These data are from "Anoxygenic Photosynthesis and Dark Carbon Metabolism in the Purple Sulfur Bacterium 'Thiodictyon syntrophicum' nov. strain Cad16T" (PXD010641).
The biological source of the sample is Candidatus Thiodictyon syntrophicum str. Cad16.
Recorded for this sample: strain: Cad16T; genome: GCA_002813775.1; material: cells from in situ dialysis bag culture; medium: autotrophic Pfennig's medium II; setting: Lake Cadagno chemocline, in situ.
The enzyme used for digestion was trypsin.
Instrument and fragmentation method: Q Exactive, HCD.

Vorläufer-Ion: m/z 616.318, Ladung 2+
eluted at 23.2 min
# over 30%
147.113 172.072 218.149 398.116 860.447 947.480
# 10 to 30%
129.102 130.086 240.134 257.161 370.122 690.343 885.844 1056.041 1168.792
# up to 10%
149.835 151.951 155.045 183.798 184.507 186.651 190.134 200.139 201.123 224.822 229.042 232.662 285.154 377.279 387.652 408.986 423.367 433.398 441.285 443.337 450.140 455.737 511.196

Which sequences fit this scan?
GNISGLTNEQAK (99%)

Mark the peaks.
y1-H2O at 129.10; y1-NH3 at 130.09; y1 at 147.11; b2-NH3 at 155.05; b2 at 172.07; y2-H2O at 200.14; y2-NH3 at 201.12; y2 at 218.15; a3 at 257.16; b3 at 285.15; y6 at 690.34; y8 at 860.45; y9 at 947.48

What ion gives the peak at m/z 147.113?
The signal at m/z 147.113 corresponds to y1, namely the last residue (K), charge 1+.

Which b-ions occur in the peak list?
b2 and b3.

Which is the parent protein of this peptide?
Light-harvesting protein (THSYN_31000, A0A2K8UIG6), residues 4 to 15.

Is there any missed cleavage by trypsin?
Missed sites: 0.